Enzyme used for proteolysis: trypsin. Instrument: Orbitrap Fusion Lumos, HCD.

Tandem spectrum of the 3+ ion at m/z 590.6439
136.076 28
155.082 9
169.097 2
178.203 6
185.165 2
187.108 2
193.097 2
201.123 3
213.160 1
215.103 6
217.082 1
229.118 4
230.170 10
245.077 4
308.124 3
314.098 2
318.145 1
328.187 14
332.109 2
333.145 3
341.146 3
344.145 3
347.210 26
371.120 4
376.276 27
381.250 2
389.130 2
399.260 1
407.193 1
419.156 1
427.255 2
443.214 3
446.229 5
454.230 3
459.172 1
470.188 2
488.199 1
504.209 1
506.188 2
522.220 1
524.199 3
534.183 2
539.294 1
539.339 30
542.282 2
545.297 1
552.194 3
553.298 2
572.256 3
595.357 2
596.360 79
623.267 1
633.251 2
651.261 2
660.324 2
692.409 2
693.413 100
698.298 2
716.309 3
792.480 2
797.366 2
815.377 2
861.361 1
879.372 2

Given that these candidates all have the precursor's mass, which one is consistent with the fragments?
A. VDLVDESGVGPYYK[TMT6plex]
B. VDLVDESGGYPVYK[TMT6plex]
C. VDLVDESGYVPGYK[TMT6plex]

It is C, VDLVDESGYVPGYK[TMT6plex].

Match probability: 99%
Annotated peaks: 136.08 is imm(Y); 155.08 is int(PG); 185.17 is int(LV-CO); 187.11 is a2; 201.12 is int(DL-CO); 213.16 is int(LV); 215.10 is b2; 217.08 is int(ES); 229.12 is int(DL); 230.17 is cleaved tag; 245.08 is int(DE); 308.12 is int(SGY); 314.10 is int(DES-H2O); 318.15 is int(PGY); 328.19 is b3; 332.11 is int(DES); 344.15 is int(VDE); 347.21 is y4^2; 376.28 is y1; 389.13 is int(DESG); 399.26 is a4; 407.19 is int(SGYV); 427.26 is b4; 443.21 is int(DLVD); 539.34 is y2; 542.28 is b5; 596.36 is y3; 693.41 is y4; 792.48 is y5; 797.37 is b8-H2O; 815.38 is b8